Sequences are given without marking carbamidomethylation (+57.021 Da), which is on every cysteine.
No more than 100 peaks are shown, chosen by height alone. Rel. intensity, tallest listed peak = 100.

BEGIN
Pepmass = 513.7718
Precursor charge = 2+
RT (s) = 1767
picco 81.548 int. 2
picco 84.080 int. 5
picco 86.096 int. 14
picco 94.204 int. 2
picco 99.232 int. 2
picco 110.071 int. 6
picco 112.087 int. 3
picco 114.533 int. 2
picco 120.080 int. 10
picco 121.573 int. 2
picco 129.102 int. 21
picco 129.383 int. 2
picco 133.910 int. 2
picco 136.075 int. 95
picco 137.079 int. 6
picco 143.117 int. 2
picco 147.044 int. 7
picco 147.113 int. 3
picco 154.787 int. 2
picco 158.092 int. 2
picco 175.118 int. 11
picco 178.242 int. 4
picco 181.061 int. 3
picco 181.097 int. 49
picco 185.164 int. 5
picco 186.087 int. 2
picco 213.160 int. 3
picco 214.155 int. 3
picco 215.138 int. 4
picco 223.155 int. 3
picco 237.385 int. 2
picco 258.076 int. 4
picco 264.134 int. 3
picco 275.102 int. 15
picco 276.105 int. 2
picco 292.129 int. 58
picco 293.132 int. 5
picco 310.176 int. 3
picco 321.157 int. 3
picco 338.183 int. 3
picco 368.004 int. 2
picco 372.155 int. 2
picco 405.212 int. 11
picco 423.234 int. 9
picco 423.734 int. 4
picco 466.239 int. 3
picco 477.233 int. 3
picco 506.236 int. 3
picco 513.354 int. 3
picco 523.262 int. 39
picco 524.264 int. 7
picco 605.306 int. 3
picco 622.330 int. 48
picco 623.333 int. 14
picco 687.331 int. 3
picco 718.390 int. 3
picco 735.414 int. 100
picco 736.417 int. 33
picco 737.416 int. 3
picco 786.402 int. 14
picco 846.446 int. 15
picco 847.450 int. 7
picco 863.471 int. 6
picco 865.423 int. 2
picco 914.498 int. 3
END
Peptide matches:
1. YQLVGQYR, very strong, 99%
Modifications: none
Molecular formula: C47H71N13O13
Theoretical neutral mass: 1025.5294 Da
Explained intensity: 73%
Backbone bonds with an ion: 7 of 7
Precursor neutral mass: 1025.529 Da
Labelled peaks: 86.096 immonium L/I, 112.087 immonium R-NH3, 136.075 immonium Y, 137.079 immonium Y isotope, 158.092 y1-NH3, 175.118 y1, 185.164 internal LV-CO, 186.087 internal GQ, 213.160 internal LV, 264.134 a2, 275.102 b2-NH3, 276.105 b2-NH3 isotope, 292.129 b2, 293.132 b2 isotope, 321.157 y2-NH3, 338.183 y2, 405.212 b3, 466.239 y3, 506.236 y4-NH3, 523.262 y4, 524.264 y4 isotope, 605.306 y5-NH3, 622.330 y5, 623.333 y5 isotope, 718.390 y6-NH3, 735.414 y6, 736.417 y6 isotope, 737.416 y6 2nd isotope, 846.446 y7-NH3, 847.450 y7-NH3 isotope, 863.471 y7

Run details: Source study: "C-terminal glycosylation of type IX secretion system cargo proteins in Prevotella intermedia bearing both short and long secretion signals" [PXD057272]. Source organism: Prevotella intermedia ATCC 25611 = DSM 20706. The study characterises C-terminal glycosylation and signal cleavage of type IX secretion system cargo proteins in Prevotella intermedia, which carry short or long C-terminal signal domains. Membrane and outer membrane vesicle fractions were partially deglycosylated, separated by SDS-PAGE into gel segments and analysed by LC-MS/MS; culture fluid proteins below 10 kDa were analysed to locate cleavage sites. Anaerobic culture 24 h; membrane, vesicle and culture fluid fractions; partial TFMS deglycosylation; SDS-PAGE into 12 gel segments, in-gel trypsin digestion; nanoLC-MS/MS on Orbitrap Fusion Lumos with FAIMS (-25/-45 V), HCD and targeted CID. Sample details: strain: ATCC 25611; medium: brain-heart infusion and tryptic soy broth with hemin, vitamin K and cysteine; time: 24 h growth. Digestion protease: trypsin. Acquisition was done on Orbitrap Fusion Lumos.